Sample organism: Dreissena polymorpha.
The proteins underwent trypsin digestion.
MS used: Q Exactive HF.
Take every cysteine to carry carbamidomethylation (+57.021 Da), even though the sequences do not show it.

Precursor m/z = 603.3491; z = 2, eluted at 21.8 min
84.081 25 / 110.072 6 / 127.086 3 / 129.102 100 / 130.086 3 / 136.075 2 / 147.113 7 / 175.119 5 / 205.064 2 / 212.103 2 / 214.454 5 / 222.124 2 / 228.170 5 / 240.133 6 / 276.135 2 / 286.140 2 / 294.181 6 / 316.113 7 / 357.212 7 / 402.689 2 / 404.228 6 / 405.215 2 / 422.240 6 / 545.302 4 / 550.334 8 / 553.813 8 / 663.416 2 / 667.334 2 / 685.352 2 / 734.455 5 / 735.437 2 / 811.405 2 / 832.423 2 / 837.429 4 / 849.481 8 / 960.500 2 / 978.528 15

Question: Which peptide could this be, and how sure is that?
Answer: VKEDAIKQFK
P(correct): 99%

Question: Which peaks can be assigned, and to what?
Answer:
147.113: y1
294.181: y2
422.240: y3
550.334: y4
663.416: y5
734.455: y6
849.481: y7
978.528: y8
553.813: y9²⁺
228.170: b2
357.212: b3
129.102: y1-H2O
130.086: y1-NH3
404.228: y3-H2O
405.215: y3-NH3
545.302: y9-NH3²⁺
316.113: int(EDA)
84.081: Imm-K-NH3

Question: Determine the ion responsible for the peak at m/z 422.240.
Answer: Ion: y3. m/z: 422.240. Corresponds to the last 3 residues (QFK), charge 1+.